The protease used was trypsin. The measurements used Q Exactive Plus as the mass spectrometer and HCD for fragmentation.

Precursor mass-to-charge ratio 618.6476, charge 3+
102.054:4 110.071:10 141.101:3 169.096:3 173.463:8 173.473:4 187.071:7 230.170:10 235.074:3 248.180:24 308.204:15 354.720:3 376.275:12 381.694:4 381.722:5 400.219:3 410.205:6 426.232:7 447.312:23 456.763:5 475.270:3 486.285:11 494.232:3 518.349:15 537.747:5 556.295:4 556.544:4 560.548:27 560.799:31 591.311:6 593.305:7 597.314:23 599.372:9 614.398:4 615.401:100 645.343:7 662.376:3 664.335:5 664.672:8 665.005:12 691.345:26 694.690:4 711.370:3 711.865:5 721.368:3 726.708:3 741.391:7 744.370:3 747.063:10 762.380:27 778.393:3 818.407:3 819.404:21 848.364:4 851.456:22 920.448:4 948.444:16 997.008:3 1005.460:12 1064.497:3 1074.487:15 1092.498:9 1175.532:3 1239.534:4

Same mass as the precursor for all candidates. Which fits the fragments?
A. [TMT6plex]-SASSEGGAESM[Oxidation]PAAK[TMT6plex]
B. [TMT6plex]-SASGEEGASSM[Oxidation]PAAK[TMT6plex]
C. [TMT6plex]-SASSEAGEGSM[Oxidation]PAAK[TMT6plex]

C fits best. b and y ions with a match: 11 for A, 11 for B and 14 for C.

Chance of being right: 99%
Annotation: 615.401 y4 | 762.380 b6 | 691.345 b5 | 447.312 y2 | 597.314 p-CH4SO³⁺ | 819.404 b7 | 948.444 b8 | 518.349 y3 | 1074.487 b10-H2O | 308.204 y4²⁺ | 1005.460 b9 | 376.275 y1 | 230.170 whole tag | 1092.498 b10 | 187.071 internal GE | 381.722 y5²⁺ | 1239.534 b11 | 102.054 immonium E | 920.448 a8 | 475.270 b3 | 744.370 b6-H2O | 169.096 internal PA | 141.101 internal PA-CO | 1175.532 b11-CH4SO | 235.074 internal SM[Oxidation] | 1064.497 a10